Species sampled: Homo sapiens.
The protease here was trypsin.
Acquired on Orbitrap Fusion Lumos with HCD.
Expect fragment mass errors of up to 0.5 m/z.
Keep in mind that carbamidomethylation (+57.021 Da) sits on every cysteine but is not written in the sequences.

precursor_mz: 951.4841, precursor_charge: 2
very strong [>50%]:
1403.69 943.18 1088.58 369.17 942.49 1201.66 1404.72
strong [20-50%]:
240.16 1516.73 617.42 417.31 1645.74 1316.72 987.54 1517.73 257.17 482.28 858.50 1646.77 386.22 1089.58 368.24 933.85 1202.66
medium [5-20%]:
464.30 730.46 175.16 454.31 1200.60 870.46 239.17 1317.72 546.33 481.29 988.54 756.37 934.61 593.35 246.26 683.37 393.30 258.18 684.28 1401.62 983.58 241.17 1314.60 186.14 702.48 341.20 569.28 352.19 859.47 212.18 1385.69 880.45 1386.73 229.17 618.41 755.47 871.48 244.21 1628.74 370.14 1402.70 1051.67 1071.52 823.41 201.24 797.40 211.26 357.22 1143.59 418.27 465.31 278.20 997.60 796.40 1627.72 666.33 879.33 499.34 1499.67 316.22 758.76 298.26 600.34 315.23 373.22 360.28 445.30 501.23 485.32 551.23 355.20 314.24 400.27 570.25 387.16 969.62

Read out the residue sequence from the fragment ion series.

The precursor's neutral mass is 1900.954 Da, given m/z 951.4841 and charge 2+.

The y ladder begins at 19.018 (water plus a proton) and is read from the C-terminus:
y1 175.16: +156.14 = R
y3 360.28: +185.12 = a gap that may be A + N, or G + K/Q (this step gives no order)
y4 417.31: +57.03 = G
y5 546.33: +129.02 = E
y6 617.42: +71.09 = A
y7 730.46: +113.04 = L/I
y8 858.50: +128.04 = K/Q
y9 987.54: +129.04 = E
y10 1088.58: +101.04 = T
y11 1201.66: +113.08 = L/I
y12 1316.72: +115.06 = D
y13 1403.69: +86.97 = S
y14 1516.73: +113.04 = L/I
y15 1645.74: +129.01 = E
Going from the last y ion to the whole peptide (MH+): 256.22 = tentatively K/Q + K/Q

b ions read from the N-terminal end; the starting point is a proton (1.007):
b2 257.17: +256.16 = tentatively K/Q + K/Q
b3 386.22: +129.05 = E
b4 499.34: +113.12 = L/I

Partial sequence: [gap 256.16]ELSDLTE(K/Q)LAEG[gap 185.12]R. L stands for leucine or isoleucine, which have the same mass.

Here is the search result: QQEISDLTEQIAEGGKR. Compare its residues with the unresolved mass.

256.16 Da is QQ, whose residues add up to 256.117.
185.12 Da is GK, whose residues add up to 185.116.
The peptide's calculated mass is 1900.949 Da.

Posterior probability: 99%
Identified fragments:
175.16: y(1)
229.17: a(2)
239.17: b(2)-H2O
240.16: b(2)-NH3
257.17: b(2)
360.28: y(3)
368.24: b(3)-H2O
369.17: b(3)-NH3
370.14: b(3)-NH3 isotope
386.22: b(3)
387.16: b(3) isotope
400.27: y(4)-NH3
417.31: y(4)
418.27: y(4) isotope
481.29: b(4)-H2O
482.28: b(4)-NH3
485.32: y(9)-H2O++
499.34: b(4)
546.33: y(5)
569.28: b(5)-NH3
600.34: y(6)-NH3
617.42: y(6)
618.41: y(6) isotope
683.37: b(6)-H2O
702.48: y(13)++
730.46: y(7)
796.40: b(7)-H2O
797.40: b(7)-NH3
823.41: y(15)++
858.50: y(8)
859.47: y(8) isotope
942.49: prec-H2O++
969.62: y(9)-H2O
987.54: y(9)
988.54: y(9) isotope
1071.52: y(10)-NH3
1088.58: y(10)
1089.58: y(10) isotope
1201.66: y(11)
1202.66: y(11) isotope
1316.72: y(12)
1317.72: y(12) isotope
1385.69: y(13)-H2O
1403.69: y(13)
1404.72: y(13) isotope
1516.73: y(14)
1517.73: y(14) isotope
1628.74: y(15)-NH3
1645.74: y(15)
1646.77: y(15) isotope